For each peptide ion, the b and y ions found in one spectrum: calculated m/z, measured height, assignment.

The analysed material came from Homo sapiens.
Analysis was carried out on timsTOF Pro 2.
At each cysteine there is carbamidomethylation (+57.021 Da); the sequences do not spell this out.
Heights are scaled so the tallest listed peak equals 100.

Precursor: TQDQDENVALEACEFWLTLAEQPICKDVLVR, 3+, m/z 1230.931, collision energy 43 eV
1487.762=100 [y25++]
1381.206=88 [y23++]
1289.146=96 [y21++]
1227.688=90 [y10]
1224.624=21 [y20++]
930.380=23 [b8]
486.340=25 [y4]
473.199=29 [b4]

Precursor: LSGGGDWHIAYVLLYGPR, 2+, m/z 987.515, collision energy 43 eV
1256.606=53 [b12]
1051.594=56 [y9]
994.474=53 [b10]
923.437=26 [b9]
718.425=100 [y6]
673.294=98 [b7]
492.257=49 [y4]
329.193=26 [y3]

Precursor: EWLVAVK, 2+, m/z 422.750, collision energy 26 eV
715.450=16 [y6]
599.319=48 [b5]
529.371=92 [y5]
416.287=100 [y4]
317.218=55 [y3]
316.129=34 [b2]
246.181=76 [y2]

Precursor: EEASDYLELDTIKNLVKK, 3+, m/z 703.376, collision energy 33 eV
1413.868=10 [y12]
1300.783=32 [y11]
1171.741=22 [y10]
1058.657=57 [y9]
943.630=26 [y8]
925.517=54 [y16++]
889.999=67 [y15++]
846.483=35 [y14++]
842.582=20 [y7]
788.969=39 [y13++]
729.498=89 [y6]
707.437=100 [y12++]
650.895=30 [y11++]
601.403=9 [y5]
586.374=37 [y10++]
529.832=25 [y9++]
487.360=20 [y4]
472.319=10 [y8++]
374.276=32 [y3]
259.092=52 [b2]

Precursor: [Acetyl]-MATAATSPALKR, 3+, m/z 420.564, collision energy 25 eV
844.387=21 [b9]
773.350=11 [b8]
676.297=50 [b7]
584.388=46 [y5]
487.335=100 [y4]
416.298=54 [y3]
303.214=31 [y2]
292.698=46 [y5++]

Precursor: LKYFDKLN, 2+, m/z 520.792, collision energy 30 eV
927.493=24 [y7]
799.398=13 [y6]
795.440=18 [b6]
667.345=48 [b5]
636.335=14 [y5]
552.318=12 [b4]
489.267=100 [y4]
405.250=12 [b3]
374.240=13 [y3]
242.186=38 [b2]

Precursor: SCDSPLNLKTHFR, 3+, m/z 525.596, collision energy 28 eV
1116.535=63 [b10]
1028.600=44 [y8]
915.516=55 [y7]
801.473=9 [y6]
744.375=33 [y12++]
688.389=17 [y5]
664.359=67 [y11++]
606.846=24 [y10++]
563.330=73 [y9++]
560.294=100 [y4]
514.804=31 [y8++]
459.246=32 [y3]
458.262=79 [y7++]
450.129=76 [b4]
401.240=51 [y6++]
363.097=44 [b3]
344.698=20 [y5++]
248.070=72 [b2]

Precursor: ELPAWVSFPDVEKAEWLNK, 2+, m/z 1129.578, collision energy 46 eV
1562.785=26 [y13]
1475.753=100 [y12]
1328.684=24 [y11]
1116.605=22 [y9]
930.472=67 [b8]
783.404=28 [b7]
760.399=24 [y6]
696.372=96 [b6]
689.362=24 [y5]
597.303=98 [b5]
560.319=61 [y4]

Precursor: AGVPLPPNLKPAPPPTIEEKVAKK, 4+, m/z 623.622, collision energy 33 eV
1504.873=12 [y14]
1336.783=12 [y12]
1239.731=33 [y11]
1142.678=11 [y10]
1132.672=26 [y21++]
1045.625=56 [y9]
1027.604=95 [y19++]
987.599=28 [b10]
979.078=45 [y18++]
944.578=12 [y8]
831.493=63 [y7]
816.988=39 [y15++]
774.451=47 [b16++]
752.940=24 [y14++]
704.414=57 [y13++]
702.451=23 [y6]
668.895=28 [y12++]
632.377=23 [b7]
620.369=100 [y11++]
573.408=36 [y5]
571.843=55 [y10++]
535.324=11 [b6]
523.316=11 [y9++]
472.792=35 [y8++]
445.313=81 [y4]
416.250=74 [y7++]
325.187=34 [b4]
228.134=67 [b3]